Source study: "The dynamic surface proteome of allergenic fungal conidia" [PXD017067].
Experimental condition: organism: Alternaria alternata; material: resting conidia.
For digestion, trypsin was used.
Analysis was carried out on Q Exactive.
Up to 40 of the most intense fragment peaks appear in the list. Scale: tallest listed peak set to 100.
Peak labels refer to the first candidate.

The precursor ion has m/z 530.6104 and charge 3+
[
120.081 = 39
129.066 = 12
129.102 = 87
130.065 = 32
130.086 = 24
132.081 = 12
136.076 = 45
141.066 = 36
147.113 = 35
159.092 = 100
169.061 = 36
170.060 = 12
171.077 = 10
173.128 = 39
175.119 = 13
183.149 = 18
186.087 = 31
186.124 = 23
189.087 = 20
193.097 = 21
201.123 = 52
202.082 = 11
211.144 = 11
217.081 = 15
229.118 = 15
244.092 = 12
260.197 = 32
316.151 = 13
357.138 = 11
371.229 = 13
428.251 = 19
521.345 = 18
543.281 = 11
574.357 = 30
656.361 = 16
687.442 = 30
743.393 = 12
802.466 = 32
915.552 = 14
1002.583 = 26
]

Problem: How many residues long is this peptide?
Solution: 14 residues long.

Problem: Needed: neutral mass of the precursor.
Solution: Result 1588.809 Da; calc: (m/z − 1.00728) × 3.

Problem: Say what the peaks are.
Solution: y1 +K 147.113, y2 +I 260.197, y5 +GKE 574.357, y6 +L 687.442, y7 +D 802.466, y8 +L 915.552, y9 +S 1002.583, b2 +AN 186.087, y1-H2O 129.102, y1-NH3 130.086, y3-H2O 371.229, b2-NH3 169.061, internal-SLD 316.151, internal-LGKE 428.251, immonium W 159.092

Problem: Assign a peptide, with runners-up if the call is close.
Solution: ANSEWSLDLGKEIK - almost certain, 99%

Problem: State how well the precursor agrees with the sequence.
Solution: Using the theoretical m/z of 530.6105, one obtains an error of -0.2 ppm.

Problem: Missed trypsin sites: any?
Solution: missed=1; after K11.

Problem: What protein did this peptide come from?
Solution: Psi-producing oxygenase A (AA0117_g11006, A0A4Q4N446, Alternaria alternata), residues 328 to 341 (not unique: other genes encoding it, 1).